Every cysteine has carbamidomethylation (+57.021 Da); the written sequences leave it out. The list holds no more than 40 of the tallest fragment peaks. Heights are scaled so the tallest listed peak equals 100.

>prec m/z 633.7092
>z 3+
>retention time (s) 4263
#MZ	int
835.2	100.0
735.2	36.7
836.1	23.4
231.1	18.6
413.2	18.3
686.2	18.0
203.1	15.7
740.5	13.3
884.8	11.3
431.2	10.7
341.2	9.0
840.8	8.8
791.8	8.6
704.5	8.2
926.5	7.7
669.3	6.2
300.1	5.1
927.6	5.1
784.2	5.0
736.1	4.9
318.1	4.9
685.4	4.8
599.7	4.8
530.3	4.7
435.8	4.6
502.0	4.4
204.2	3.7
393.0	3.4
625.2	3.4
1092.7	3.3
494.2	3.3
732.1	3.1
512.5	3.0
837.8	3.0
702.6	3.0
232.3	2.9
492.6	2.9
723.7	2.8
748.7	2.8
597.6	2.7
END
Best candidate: MVSLVTALLTTDRPLLR
Probability: 90%
PTMs: none
Calculated mass: 1898.1023 Da
Matched intensity: 60%
Cleavages seen: 7 of 16
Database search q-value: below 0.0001
Measured neutral mass: 1898.106 Da
Order taken from the database: T6-A7, L8-T10, T11-R17
Assignments:
| m/z | ion |
|---|---|
| 435.8 | y7 2+ |
| 599.7 | y10 2+ |
| 735.2 | y13 2+ |
| 791.8 | y14 2+ |
| 835.2 | y15 2+ |
| 884.8 | y16 2+ |
| 231.1 | b2 |
| 318.1 | b3 |
| 431.2 | b4 |
| 530.3 | b5 |
| 300.1 | b3-H2O |
| 413.2 | b4-H2O |
| 203.1 | a2 |

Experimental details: In terms of species, the sample is from Cutibacterium granulosum DSM 20700. Protease for the digest: trypsin. Tandem mass spectra were obtained on Orbitrap Fusion Lumos by means of CID fragmentation. Fragments were measured at unit resolution, so match them within 0.5 m/z.